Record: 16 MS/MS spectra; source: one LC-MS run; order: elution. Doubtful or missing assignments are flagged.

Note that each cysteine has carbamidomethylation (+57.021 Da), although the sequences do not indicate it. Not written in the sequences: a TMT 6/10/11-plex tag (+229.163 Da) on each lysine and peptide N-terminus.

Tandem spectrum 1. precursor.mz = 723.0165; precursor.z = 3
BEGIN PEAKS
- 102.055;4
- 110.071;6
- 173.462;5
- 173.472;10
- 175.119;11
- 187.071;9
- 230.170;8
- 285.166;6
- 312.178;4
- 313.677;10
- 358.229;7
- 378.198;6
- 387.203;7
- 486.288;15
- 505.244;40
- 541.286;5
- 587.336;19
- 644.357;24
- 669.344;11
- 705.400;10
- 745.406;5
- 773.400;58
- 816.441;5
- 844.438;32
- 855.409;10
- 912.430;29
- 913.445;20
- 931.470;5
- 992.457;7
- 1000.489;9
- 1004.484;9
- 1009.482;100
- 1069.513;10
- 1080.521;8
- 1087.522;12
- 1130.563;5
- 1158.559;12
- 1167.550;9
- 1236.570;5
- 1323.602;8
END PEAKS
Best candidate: QQTGEASS(-h2o)SAPGGEQQTHR
Posterior probability: 80%
Other contenders: QQTGEASSS(-h2o)APGGEQQTHR 5%
Too few site-determining ions to place the modification firmly.
Peak identities (top candidate): imm. E = 102.055, imm. H = 110.071, y1+ = 175.119, internal GE = 187.071, tag ion = 230.170, y2+ = 312.178, b1+ = 358.229, b2+ = 486.288, y9++ = 505.244, y4+ = 541.286, b3+ = 587.336, b4+ = 644.357, y5+ = 669.344, a5+ = 745.406, b5+ = 773.400, a6+ = 816.441, b6+ = 844.438, y7+ = 855.409, y8+ = 912.430, b7+ = 931.470, y9-NH3+ = 992.457, b8+ = 1000.489, y9+ = 1009.482, b9-H2O+ = 1069.513, y10+ = 1080.521, b9+ = 1087.522, a10+ = 1130.563, b10+ = 1158.559, y11+ = 1167.550, y12+ = 1236.570, y13+ = 1323.602

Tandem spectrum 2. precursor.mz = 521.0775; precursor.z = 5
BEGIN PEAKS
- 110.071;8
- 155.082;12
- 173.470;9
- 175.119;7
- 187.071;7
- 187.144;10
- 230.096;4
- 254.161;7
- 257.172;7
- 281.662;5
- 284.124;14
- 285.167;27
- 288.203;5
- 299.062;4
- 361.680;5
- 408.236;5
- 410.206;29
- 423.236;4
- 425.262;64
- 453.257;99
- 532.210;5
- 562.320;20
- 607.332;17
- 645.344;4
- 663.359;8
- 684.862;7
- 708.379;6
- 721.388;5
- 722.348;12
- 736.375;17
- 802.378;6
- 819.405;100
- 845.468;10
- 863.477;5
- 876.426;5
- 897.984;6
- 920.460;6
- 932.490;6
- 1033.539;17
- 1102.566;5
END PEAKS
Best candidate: SIDEPEVIVGDPTEDDRQK with an M+1 precursor
Posterior probability: 60%
Peak identities: y11-NH3++ = 736.375, y7-H2O+ = 1102.566

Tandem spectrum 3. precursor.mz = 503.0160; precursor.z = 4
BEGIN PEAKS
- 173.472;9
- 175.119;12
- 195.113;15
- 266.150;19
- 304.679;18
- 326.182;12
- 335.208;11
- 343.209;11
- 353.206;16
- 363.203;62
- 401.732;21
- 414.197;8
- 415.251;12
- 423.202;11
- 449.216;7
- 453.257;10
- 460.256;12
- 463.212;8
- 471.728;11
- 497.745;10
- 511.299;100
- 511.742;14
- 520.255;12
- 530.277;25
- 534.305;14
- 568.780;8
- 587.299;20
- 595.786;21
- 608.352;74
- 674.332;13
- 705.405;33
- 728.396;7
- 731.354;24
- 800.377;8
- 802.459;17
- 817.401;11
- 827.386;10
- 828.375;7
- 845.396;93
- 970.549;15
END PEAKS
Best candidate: GAGN(deam)GSGNPPPAPPPPAPAR
Posterior probability: 98%
Peak identities: y1+ = 175.119, internal PP = 195.113, internal PPA = 266.150, y6++ = 304.679, y3-NH3+ = 326.182, y3+ = 343.209, y7++ = 353.206, internal PPPA = 363.203, y8++ = 401.732, b3+ = 415.251, internal PPPAP = 460.256, y5+ = 511.299, b4+ = 530.277, y11++ = 534.305, b5+ = 587.299, y6+ = 608.352, b6+ = 674.332, y7+ = 705.405, b7+ = 731.354, y8+ = 802.459, y18-H2O++ = 817.401, b8-H2O+ = 827.386, b8-NH3+ = 828.375, b8+ = 845.396, y10+ = 970.549

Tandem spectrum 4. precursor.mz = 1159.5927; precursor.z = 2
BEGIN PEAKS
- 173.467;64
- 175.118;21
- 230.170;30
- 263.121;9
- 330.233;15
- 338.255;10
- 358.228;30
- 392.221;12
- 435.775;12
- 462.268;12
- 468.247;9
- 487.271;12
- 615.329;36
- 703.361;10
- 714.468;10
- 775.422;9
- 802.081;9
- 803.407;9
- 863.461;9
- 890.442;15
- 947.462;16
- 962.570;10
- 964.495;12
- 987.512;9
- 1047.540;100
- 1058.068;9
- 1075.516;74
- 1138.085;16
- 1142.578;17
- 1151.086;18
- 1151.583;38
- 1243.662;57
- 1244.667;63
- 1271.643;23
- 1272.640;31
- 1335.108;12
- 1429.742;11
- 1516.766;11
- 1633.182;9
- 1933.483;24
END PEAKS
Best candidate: QQ(deam)QSTSGQPVPSGTTAATVSR
Posterior probability: 95%
Peak identities: y1+ = 175.118, tag ion = 230.170, a1+ = 330.233, b1+ = 358.228, y4+ = 462.268, b2+ = 487.271, b3+ = 615.329, b5+ = 803.407, y9+ = 863.461, b6+ = 890.442, b7+ = 947.462, y11+ = 1047.540, b8+ = 1075.516, precursor-NH3++ = 1151.086, precursor-NH3++ isotope = 1151.583, y13+ = 1243.662, y13+ isotope = 1244.667, b10+ = 1271.643, b10+ isotope = 1272.640

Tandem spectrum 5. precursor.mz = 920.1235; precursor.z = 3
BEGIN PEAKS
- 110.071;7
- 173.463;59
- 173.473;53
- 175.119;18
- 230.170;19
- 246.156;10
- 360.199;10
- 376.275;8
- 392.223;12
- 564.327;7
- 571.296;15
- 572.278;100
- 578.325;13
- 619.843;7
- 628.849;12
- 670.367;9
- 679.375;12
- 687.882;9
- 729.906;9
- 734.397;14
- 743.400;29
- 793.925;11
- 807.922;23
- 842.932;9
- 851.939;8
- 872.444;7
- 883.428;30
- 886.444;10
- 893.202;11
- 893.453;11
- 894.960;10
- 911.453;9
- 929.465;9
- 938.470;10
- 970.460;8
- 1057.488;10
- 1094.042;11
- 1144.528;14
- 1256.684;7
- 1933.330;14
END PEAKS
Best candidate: KGSYSSSTTQESSSPVDPN(deam)NAR
Posterior probability: 95%
Peak identities: y1+ = 175.119, tag ion = 230.170, y2+ = 246.156, y3+ = 360.199, y5+ = 572.278, b7++ = 578.325, b8-H2O++ = 619.843, b8++ = 628.849, b9-H2O++ = 670.367, b9++ = 679.375, b10-H2O++ = 734.397, b10++ = 743.400, b11++ = 807.922, b12-NH3++ = 842.932, y8+ = 883.428, b13-NH3++ = 886.444, b13++ = 894.960, b14-H2O++ = 929.465, b14++ = 938.470, y9+ = 970.460, y10+ = 1057.488, b17++ = 1094.042, y11+ = 1144.528, b8+ = 1256.684

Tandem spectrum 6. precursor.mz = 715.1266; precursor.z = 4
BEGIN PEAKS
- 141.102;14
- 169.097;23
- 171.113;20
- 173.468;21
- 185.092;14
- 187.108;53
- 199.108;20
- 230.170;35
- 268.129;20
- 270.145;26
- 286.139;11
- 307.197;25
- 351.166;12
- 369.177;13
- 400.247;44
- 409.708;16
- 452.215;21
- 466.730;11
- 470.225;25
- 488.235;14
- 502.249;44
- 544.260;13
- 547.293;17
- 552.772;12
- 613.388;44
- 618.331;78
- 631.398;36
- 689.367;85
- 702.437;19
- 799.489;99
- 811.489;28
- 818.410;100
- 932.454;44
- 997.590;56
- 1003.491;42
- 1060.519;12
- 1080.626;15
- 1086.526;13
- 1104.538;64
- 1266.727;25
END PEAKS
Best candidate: ESTAAENATPSTTTPATPTPASKPA
Posterior probability: 98%
Peak identities: y2-H2O+ = 169.097, internal TP-CO = 171.113, internal PS = 185.092, y2+ = 187.108, internal TP = 199.108, tag ion = 230.170, internal TPS-H2O = 268.129, internal ATP = 270.145, internal TPS = 286.139, y4-H2O++ = 307.197, y6++ = 400.247, internal PSTTT = 488.235, b3+ = 547.293, y4-H2O+ = 613.388, b4+ = 618.331, y4+ = 631.398, b5+ = 689.367, y5+ = 702.437, y6+ = 799.489, internal PTPASK = 811.489, b6+ = 818.410, b7+ = 932.454, y8+ = 997.590, b8+ = 1003.491, y9-H2O+ = 1080.626, b9-H2O+ = 1086.526, b9+ = 1104.538, y11+ = 1266.727

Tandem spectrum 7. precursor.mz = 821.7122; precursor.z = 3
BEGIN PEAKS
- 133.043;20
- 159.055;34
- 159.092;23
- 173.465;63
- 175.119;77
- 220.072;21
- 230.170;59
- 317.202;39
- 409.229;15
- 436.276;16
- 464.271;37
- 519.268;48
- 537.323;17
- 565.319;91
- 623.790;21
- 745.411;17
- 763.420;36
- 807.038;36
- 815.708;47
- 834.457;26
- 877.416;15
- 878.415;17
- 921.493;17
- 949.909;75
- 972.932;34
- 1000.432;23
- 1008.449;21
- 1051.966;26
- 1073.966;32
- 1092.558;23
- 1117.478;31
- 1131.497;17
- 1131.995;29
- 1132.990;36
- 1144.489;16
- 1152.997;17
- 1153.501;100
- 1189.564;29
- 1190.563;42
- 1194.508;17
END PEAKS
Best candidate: SFTPTASGNCPSQTQEASWR with a sodium ion in place of a proton (+21.982 Da); the site is not settled
Posterior probability: 40%
Peak identities: imm. C(cam) = 133.043, imm. W = 159.092, y1+ = 175.119, tag ion = 230.170, b1+ = 317.202, a2+ = 436.276, b2+ = 464.271, y4+ = 519.268, a3+ = 537.323, b3+ = 565.319, b5-H2O+ = 745.411, b5+ = 763.420, precursor-H2O+++ = 815.708, b6+ = 834.457, b7+ = 921.493, y17++ = 949.909, y18++ = 1000.432, y19++ = 1073.966, b9+ = 1092.558, y10-NH3+ = 1194.508

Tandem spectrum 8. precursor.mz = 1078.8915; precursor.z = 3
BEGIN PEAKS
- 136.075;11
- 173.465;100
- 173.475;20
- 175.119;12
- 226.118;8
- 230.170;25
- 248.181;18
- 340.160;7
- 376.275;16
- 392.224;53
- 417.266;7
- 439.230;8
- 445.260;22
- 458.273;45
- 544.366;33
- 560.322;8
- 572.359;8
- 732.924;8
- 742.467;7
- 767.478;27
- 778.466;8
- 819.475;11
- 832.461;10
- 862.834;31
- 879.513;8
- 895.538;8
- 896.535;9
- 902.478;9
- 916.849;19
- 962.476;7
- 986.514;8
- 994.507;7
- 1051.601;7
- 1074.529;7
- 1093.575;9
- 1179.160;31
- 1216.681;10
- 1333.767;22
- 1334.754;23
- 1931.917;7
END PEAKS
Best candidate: NTPPPSYDNSGQVGQQPQNVQPIVPVSR with an M+2 precursor
Posterior probability: 70%
Other contenders: NTPPPSYDN(deam)SGQVGQQPQNVQPIVPVSR with an M+1 precursor 10%
The extra dalton could be deamidation or an isotope peak.
Peak identities (top candidate): imm. Y = 136.075, y1+ = 175.119, tag ion = 230.170, internal PQN = 340.160, a2+ = 417.266, internal PQNV = 439.230, b2+ = 445.260, y4+ = 458.273, y7+ = 767.478, y8+ = 895.538, y8+ isotope = 896.535, b7+ = 986.514, y12+ = 1333.767

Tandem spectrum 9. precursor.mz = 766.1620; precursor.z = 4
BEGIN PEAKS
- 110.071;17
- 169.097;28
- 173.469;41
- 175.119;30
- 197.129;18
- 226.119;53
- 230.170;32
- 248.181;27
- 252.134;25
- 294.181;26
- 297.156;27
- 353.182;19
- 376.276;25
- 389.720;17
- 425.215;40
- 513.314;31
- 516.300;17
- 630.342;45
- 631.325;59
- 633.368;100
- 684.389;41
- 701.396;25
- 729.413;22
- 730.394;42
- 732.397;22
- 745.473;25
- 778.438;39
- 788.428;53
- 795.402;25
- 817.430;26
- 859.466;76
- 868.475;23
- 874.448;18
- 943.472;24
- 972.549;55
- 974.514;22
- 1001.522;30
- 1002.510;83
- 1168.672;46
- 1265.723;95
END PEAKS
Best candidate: N(deam)ASQVSGQPATTPQAQPPVIASSTPLQR
Posterior probability: 70%
Other contenders: NASQ(deam)VSGQPATTPQAQPPVIASSTPLQR 15%
Too few site-determining ions to place the modification firmly.
Peak identities (top candidate): internal PA = 169.097, y1+ = 175.119, internal PV = 197.129, internal QP = 226.119, tag ion = 230.170, internal PPV = 294.181, internal QPA = 297.156, internal PQAQ = 425.215, y4+ = 513.314, b4+ = 631.325, y12++ = 633.368, y6+ = 701.396, b5+ = 730.394, y7+ = 788.428, b6+ = 817.430, y8+ = 859.466, b7+ = 874.448, y9+ = 972.549, a8+ = 974.514, b8+ = 1002.510, y11+ = 1168.672, y12+ = 1265.723

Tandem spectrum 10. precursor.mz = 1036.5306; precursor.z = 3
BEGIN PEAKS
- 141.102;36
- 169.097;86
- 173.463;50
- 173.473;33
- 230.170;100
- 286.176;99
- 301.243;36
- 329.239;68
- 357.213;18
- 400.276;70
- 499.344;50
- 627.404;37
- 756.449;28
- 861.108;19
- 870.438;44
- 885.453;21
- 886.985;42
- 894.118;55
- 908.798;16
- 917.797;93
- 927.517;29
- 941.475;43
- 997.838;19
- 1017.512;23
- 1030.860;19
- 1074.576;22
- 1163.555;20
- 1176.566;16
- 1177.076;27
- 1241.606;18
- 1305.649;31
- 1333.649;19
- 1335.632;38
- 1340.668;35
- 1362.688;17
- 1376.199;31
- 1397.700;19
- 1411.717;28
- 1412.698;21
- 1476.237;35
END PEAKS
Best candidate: not identified

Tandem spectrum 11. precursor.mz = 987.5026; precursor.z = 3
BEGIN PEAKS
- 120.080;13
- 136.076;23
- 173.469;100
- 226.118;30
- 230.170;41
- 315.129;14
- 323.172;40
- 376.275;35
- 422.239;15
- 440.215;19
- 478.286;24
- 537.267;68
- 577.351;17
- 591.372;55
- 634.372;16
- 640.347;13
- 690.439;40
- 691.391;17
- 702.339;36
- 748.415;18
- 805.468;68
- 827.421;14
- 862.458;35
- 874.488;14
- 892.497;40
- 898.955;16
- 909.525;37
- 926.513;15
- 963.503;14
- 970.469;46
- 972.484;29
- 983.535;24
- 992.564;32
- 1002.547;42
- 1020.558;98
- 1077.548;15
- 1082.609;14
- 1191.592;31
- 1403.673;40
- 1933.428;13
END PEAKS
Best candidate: TFIVDSQPPQVDPDGGGGTGGGGGGGSK with an M+1 precursor
Posterior probability: 99%
Peak identities: imm. F = 120.080, internal QP = 226.118, tag ion = 230.170, internal QPP = 323.172, y1+ = 376.275, internal PPQV = 422.239, internal PQVD = 440.215, b2+ = 478.286, internal PPQVD = 537.267, y4+ = 577.351, b3+ = 591.372, y5+ = 634.372, b4+ = 690.439, y6+ = 691.391, y16++ = 702.339, y7+ = 748.415, b5+ = 805.468, y9+ = 862.458, b6-H2O+ = 874.488, b6+ = 892.497, y10+ = 963.503, y21++ = 970.469, a7+ = 992.564, b7-H2O+ = 1002.547, b7+ = 1020.558, y12+ = 1077.548, y14+ = 1191.592, y16+ = 1403.673

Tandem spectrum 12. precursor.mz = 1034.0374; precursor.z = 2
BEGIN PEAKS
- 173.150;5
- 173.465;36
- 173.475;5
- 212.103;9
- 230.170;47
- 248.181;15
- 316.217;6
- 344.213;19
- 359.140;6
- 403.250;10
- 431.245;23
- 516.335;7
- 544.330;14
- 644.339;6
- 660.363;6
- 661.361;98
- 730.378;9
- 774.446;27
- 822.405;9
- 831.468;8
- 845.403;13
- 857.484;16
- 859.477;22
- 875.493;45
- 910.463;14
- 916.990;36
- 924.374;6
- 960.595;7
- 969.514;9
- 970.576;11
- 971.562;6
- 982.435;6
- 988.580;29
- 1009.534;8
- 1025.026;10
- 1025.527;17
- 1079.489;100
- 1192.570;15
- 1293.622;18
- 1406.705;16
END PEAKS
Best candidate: NSLN(deam)ITLPCKDDSE with an M+2 precursor
Posterior probability: 50%
Other contenders: NSLNITLPCKDDSE with an M+3 precursor 40%
The extra dalton could be deamidation or an isotope peak.
Peak identities (top candidate): tag ion = 230.170, a1+ = 316.217, b1+ = 344.213, a2+ = 403.250, b2+ = 431.245, a3+ = 516.335, b3+ = 544.330, internal PCKD = 730.378, y5+ = 822.405, internal PCKDD = 845.403, y6+ = 982.435, y7+ = 1079.489, y8+ = 1192.570, y9+ = 1293.622, y10+ = 1406.705

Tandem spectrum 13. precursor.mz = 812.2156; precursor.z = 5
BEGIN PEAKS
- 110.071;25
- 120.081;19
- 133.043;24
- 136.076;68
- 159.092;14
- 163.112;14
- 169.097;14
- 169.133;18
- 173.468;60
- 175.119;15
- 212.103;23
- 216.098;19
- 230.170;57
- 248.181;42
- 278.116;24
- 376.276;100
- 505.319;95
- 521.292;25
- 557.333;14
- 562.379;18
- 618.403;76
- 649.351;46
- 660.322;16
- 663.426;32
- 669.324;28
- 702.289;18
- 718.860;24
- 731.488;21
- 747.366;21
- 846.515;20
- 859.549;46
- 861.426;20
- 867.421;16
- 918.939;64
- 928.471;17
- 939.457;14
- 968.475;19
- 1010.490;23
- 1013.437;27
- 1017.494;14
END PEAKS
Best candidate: VGQNQGN(deam)GHSQVGEVDVTNTGPN(deam)SGIGVNYDIIEK
Posterior probability: 25%
Other contenders: VGQNQGN(deam)GHSQVGEVDVTN(deam)TGPNSGIGVNYDIIEK 25%; VGQNQ(deam)GNGHSQVGEVDVTNTGPNSGIGVNYDIIEK with an M+1 precursor 15%; VGQNQGN(deam)GHSQVGEVDVTNTGPNSGIGVN(deam)YDIIEK 15%
Peak identities (top candidate): imm. H = 110.071, imm. Y = 136.076, internal SQ = 216.098, tag ion = 230.170, internal NY = 278.116, y1+ = 376.276, y2+ = 505.319, y3+ = 618.403, b11-H2O++ = 660.322, b11++ = 669.324, b12++ = 718.860, y4+ = 731.488, b13++ = 747.366, y5+ = 846.515, b15++ = 861.426, b16++ = 918.939, b7+ = 928.471, b17++ = 968.475, b18-NH3++ = 1010.490

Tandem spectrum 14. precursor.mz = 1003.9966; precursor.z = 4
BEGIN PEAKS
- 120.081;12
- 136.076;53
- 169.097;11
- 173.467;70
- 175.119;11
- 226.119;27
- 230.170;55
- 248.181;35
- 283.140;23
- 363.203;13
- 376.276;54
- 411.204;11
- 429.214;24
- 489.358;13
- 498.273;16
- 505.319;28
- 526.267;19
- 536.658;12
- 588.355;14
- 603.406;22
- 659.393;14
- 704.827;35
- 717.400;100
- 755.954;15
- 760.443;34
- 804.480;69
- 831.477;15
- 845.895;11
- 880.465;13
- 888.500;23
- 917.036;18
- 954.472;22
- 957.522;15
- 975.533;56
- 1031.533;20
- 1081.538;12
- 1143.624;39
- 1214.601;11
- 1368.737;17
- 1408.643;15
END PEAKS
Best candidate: TASVATAGSPAPQPPFSPPPAYPGQPN(deam)DNSYPDEK with an M+1 precursor
Posterior probability: 90%
Peak identities: imm. F = 120.081, imm. Y = 136.076, internal PA = 169.097, internal PQ = 226.119, tag ion = 230.170, internal PGQ = 283.140, internal PPPA = 363.203, y1+ = 376.276, internal PPFS = 429.214, y2+ = 505.319, internal PPFSP = 526.267, b4+ = 588.355, b5+ = 659.393, y10++ = 704.827, y4+ = 717.400, b6+ = 760.443, b7+ = 831.477, y13++ = 845.895, y5+ = 880.465, b8+ = 888.500, b9-H2O+ = 957.522, b9+ = 975.533, y7+ = 1081.538, b11+ = 1143.624, b13+ = 1368.737, y10+ = 1408.643

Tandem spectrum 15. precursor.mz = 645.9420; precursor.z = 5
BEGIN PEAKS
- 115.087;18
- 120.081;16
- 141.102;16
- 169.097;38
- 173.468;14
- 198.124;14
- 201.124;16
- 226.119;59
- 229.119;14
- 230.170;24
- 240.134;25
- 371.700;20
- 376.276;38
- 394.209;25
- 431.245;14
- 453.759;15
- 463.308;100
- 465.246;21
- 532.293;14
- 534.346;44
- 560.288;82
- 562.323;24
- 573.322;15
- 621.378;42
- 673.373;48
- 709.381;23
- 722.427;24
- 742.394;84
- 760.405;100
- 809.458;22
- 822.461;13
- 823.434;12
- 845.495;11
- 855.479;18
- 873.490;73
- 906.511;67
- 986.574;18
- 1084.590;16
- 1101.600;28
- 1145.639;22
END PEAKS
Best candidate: SNELSLIDLDDNQPAPQPAAPSTSASK with an M+1 precursor
Posterior probability: 90%
Peak identities: internal PA-CO = 141.102, internal PA = 169.097, internal QP-CO = 198.124, internal LS = 201.124, internal QP = 226.119, internal ID = 229.119, tag ion = 230.170, internal PAA = 240.134, y1+ = 376.276, internal QPAP = 394.209, b2+ = 431.245, y7++ = 453.759, y2+ = 463.308, internal PQPAA = 465.246, a3+ = 532.293, y3+ = 534.346, b3+ = 560.288, y10++ = 573.322, y4+ = 621.378, b4+ = 673.373, y5+ = 722.427, b5-H2O+ = 742.394, b5+ = 760.405, y6+ = 809.458, a6+ = 845.495, b6-H2O+ = 855.479, b6+ = 873.490, y7+ = 906.511, b7+ = 986.574, b8+ = 1101.600, y10+ = 1145.639

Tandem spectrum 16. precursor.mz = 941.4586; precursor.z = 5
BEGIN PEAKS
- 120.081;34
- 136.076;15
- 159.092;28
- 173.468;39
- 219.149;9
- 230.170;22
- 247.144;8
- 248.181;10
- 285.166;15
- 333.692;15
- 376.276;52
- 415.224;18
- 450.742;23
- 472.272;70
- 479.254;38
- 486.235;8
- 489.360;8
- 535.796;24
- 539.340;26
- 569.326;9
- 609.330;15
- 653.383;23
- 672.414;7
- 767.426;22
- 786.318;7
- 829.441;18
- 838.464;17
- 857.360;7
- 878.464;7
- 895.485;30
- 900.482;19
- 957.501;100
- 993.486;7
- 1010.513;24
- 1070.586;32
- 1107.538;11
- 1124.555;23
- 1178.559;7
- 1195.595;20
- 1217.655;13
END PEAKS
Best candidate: GANPPYAGIFVVYDLPDRDCAAAASN(deam)GEWSIANN(deam)GANNYK
Posterior probability: 40%
Other contenders: GANPPYAGIFVVYDLPDRDCAAAASNGEWSIANN(deam)GANNYK with an M+1 precursor 20%; GANPPYAGIFVVYDLPDR(cit)DCAAAASNGEWSIANN(deam)GANNYK 10%
Peak identities (top candidate): imm. F = 120.081, imm. Y = 136.076, imm. W = 159.092, internal FV-CO = 219.149, tag ion = 230.170, internal FV = 247.144, y1+ = 376.276, b3+ = 472.272, internal PPYAG = 486.235, y2+ = 539.340, b4+ = 569.326, y3+ = 653.383, y4+ = 767.426, b6+ = 829.441, y5+ = 838.464, y6-NH3+ = 878.464, y6+ = 895.485, b7+ = 900.482, b8+ = 957.501, y7-NH3+ = 993.486, y7+ = 1010.513, b9+ = 1070.586, y8-NH3+ = 1107.538, y8+ = 1124.555, y9-NH3+ = 1178.559, y9+ = 1195.595, b10+ = 1217.655

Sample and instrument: Taxon: Thermochaetoides thermophila. Recorded for this sample: strain: CGMCC 3.17990; material: mycelium; medium: CCM medium; time: 3 days growth; temperature: 30, 50 and 55 °C mixed in one TMT set; fraction: 4. The proteins were cleaved with trypsin. Tandem mass spectra were obtained on Q Exactive Plus by means of HCD fragmentation.